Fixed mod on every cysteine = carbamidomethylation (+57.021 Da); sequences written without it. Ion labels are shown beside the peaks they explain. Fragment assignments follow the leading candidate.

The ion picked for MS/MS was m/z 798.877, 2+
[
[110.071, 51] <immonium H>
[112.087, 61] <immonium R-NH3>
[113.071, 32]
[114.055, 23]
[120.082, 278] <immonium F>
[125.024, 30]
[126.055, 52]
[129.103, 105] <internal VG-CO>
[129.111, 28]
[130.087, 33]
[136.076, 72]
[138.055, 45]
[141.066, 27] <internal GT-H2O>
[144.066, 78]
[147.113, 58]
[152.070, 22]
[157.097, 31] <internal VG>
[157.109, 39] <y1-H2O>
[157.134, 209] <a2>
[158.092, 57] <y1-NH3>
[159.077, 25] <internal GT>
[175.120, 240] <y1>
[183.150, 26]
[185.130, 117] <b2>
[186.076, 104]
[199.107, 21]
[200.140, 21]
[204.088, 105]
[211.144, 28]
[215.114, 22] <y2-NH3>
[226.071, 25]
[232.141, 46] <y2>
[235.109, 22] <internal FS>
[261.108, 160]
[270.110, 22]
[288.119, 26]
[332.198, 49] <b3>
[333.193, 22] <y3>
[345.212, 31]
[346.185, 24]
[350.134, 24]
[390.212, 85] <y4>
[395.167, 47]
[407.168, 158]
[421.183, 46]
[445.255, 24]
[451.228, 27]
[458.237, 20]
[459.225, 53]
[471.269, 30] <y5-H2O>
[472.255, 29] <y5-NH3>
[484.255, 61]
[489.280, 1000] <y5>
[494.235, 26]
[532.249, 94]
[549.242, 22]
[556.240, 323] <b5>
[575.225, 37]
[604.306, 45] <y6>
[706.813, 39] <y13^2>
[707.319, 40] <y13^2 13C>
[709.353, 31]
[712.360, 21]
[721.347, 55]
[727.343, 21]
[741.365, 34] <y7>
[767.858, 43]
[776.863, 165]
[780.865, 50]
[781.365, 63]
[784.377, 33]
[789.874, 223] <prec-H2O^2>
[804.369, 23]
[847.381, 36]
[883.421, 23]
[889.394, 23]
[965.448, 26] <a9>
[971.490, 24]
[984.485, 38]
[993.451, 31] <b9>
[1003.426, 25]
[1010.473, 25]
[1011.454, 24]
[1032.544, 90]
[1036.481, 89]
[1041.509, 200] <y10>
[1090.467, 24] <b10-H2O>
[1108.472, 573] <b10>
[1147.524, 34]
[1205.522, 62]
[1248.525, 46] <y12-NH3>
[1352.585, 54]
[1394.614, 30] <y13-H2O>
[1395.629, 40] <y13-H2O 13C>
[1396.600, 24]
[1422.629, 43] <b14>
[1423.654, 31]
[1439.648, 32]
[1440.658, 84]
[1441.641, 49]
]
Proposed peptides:
#1 ALFSDAQTHDVGTGR and a sodium ion in place of a proton (+21.982 Da), position not fixed by the fragments [90%]
Precursor neutral mass: 1595.739 Da

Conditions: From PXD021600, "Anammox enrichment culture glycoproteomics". Organisms in this study: Candidatus Kuenenia stuttgartensis and Candidatus Brocadia sapporoensis. The sample: material: enrichment culture biomass. Enzyme used for proteolysis: trypsin. Fragmentation: HCD; instrument: Q Exactive.